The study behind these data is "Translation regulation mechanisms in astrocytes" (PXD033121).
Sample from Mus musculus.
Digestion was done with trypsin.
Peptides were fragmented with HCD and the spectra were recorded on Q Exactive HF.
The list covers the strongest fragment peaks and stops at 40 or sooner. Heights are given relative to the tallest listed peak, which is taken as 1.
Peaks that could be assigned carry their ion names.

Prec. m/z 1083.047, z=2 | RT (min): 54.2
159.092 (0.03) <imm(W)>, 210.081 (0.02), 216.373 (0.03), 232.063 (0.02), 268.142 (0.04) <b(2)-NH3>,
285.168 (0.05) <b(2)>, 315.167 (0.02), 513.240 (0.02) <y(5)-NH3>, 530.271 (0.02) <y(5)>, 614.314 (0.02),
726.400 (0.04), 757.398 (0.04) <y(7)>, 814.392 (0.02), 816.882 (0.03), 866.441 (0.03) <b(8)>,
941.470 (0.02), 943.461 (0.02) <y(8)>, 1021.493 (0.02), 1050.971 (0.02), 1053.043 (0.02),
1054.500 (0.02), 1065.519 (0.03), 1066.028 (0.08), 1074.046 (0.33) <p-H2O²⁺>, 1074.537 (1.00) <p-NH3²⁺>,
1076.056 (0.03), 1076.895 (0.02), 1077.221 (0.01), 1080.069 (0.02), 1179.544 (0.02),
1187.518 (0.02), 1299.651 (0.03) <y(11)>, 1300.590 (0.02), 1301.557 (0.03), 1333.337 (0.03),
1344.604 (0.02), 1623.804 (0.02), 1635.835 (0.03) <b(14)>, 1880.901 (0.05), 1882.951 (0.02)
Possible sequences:
  QRPGQGLEWIGE(+57.02)INPSNGR - 35%